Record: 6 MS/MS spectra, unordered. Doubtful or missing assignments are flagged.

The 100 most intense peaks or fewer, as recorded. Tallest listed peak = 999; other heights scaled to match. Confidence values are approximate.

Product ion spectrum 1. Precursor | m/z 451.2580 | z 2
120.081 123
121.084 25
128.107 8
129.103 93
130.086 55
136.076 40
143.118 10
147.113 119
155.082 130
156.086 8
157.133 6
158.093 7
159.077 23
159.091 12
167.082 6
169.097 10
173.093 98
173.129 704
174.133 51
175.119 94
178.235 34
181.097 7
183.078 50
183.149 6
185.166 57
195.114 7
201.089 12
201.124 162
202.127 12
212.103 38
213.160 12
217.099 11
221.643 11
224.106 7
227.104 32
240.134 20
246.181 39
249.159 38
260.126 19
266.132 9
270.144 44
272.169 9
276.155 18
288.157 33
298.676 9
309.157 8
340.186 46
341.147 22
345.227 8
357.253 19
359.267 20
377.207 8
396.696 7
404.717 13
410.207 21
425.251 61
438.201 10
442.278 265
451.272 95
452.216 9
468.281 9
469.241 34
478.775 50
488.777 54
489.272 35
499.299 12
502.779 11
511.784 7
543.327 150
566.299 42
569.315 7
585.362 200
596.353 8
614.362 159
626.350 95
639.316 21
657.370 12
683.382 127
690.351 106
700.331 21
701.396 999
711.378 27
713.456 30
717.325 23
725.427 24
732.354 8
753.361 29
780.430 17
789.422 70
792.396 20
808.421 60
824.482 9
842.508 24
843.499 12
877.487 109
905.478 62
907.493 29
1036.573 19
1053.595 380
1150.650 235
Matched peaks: 701.40 is y7 | 173.13 is a2 | 442.28 is y4 | 201.12 is b2 | 614.36 is y6 | 543.33 is y5 | 155.08 is internal-AT-H2O | 683.38 is y7-H2O | 173.09 is internal-AT | 175.12 is y1 | 425.25 is y4-NH3 | 174.13 is a2 isotope | 270.14 is b3-H2O | 288.16 is b3 | 159.08 is internal-SA | 260.13 is internal-SAT | 202.13 is b2 isotope | 221.64 is y4++ | 169.10 is internal-PA | 272.17 is y5++ | 298.68 is y6-H2O++ | 156.09 is internal-AT-H2O isotope | 596.35 is y6-H2O | 345.23 is y3 | 158.09 is y1-NH3
Top candidate: SLSATPAVR
Probability correct: 0.80
Neutral mass: 900.501 Da

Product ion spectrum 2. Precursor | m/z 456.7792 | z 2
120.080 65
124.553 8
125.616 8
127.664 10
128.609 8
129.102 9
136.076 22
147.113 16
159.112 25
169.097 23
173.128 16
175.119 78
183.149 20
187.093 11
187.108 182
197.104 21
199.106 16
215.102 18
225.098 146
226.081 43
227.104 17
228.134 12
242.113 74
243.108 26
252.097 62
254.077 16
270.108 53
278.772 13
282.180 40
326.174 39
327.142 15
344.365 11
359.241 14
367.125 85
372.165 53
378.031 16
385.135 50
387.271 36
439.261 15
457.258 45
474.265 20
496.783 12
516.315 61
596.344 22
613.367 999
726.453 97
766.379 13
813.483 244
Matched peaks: 613.37 is y5 | 813.48 is y7 | 187.11 is b2 | 726.45 is y6 | 175.12 is y1 | 516.32 is y4 | 282.18 is b3-H2O | 326.17 is internal-PEV | 387.27 is y3 | 159.11 is a2 | 169.10 is b2-H2O | 596.34 is y5-NH3 | 227.10 is internal-PE | 199.11 is internal-PE-CO
Top candidate: VSLPEVLR
Probability correct: 0.98
Explained intensity: 65%
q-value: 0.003
Neutral mass: 911.544 Da

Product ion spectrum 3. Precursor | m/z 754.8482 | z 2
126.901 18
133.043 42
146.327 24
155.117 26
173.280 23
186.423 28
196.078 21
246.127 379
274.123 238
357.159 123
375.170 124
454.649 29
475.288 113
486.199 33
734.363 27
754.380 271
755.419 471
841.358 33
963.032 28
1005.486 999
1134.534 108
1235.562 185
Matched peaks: -
Top candidate: no peptide assigned
Neutral mass: 1507.682 Da

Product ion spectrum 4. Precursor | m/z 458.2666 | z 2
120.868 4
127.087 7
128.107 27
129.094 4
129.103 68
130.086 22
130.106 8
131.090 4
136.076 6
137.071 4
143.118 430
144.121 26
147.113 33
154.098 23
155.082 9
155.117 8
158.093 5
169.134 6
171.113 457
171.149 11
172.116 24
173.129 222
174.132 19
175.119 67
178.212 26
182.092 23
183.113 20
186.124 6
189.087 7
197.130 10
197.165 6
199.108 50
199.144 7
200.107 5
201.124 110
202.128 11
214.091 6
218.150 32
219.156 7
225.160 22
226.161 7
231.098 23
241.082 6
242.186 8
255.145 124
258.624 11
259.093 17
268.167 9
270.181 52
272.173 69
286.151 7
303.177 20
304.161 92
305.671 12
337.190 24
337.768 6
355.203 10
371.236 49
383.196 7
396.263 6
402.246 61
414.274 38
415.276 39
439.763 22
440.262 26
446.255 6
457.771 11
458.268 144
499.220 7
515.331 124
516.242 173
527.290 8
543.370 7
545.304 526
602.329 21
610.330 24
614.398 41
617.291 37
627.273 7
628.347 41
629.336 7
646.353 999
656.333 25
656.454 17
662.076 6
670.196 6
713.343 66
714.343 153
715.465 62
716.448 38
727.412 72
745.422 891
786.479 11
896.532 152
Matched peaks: 646.35 is y6 | 745.42 is y7 | 545.30 is y5 | 171.11 is b2 | 143.12 is a2 | 173.13 is internal-VT-CO | 458.27 is parent++ | 255.15 is y2-NH3 | 201.12 is internal-VT | 727.41 is y7-H2O | 272.17 is y2 | 175.12 is y1 | 270.18 is b3 | 628.35 is y6-H2O | 440.26 is y4-H2O | 144.12 is a2 isotope | 172.12 is b2 isotope | 183.11 is internal-VT-H2O | 174.13 is internal-VT-CO isotope | 171.15 is internal-VV-CO | 202.13 is internal-VT isotope | 197.13 is internal-VP | 242.19 is a3 | 189.09 is internal-TS | 199.14 is internal-VV | 169.13 is internal-VP-CO | 158.09 is y1-NH3
Top candidate: AVVTSSVPR
Probability correct: 0.90
Explained intensity: 70%
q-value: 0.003
Neutral mass: 914.519 Da

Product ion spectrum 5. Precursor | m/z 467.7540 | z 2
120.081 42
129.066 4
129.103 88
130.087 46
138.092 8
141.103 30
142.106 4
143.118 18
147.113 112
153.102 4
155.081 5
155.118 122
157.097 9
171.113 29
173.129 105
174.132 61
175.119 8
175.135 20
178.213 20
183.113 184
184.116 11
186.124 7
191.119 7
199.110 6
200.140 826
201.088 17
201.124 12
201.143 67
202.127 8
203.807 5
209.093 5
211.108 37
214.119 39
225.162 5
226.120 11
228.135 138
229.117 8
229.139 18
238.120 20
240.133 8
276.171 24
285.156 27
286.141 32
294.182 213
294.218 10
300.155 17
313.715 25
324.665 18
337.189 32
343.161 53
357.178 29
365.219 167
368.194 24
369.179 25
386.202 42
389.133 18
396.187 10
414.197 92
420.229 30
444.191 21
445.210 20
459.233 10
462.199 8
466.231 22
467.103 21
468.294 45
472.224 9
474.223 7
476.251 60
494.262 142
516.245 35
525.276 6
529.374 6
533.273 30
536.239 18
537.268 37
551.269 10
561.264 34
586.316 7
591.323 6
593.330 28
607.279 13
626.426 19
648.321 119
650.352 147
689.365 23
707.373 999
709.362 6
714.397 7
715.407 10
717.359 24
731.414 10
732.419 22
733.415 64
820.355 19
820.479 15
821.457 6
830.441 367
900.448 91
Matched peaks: 707.37 is y7 | 200.14 is a2 | 294.18 is y2 | 365.22 is y3 | 650.35 is y6 | 494.26 is y4 | 228.14 is b2 | 147.11 is y1 | 129.10 is y1-H2O | 201.14 is a2 isotope | 476.25 is y4-H2O | 343.16 is internal-GGVE | 130.09 is y1-NH3 | 120.08 is imm F | 214.12 is internal-GGV | 211.11 is b2-NH3 | 286.14 is internal-GVE | 357.18 is internal-GVEA | 171.11 is internal-LG | 593.33 is y5 | 285.16 is b3 | 276.17 is y2-H2O | 689.37 is y7-H2O | 229.14 is b2 isotope | 143.12 is internal-LG-CO | 300.16 is internal-VEA | 201.09 is internal-EA | 201.12 is internal-VE-CO | 157.10 is internal-GV | 229.12 is internal-VE
Top candidate: NLGGVEAFK
Probability correct: 0.99
Explained intensity: 62%
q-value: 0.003
Neutral mass: 933.493 Da

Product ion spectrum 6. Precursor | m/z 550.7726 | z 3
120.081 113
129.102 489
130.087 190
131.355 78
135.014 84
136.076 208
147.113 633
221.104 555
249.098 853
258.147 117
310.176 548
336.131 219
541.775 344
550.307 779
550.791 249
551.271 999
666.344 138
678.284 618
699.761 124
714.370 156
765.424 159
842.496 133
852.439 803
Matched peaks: -
Top candidate: not identified
Neutral mass: 1649.296 Da

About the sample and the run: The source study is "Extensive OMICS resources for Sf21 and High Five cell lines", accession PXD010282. The study's record names Spodoptera frugiperda and Trichoplusia ni. Enzymatic digestion was performed using trypsin. Multiply charged fragments may be listed at their singly charged m/z, since the data were charge-deconvoluted.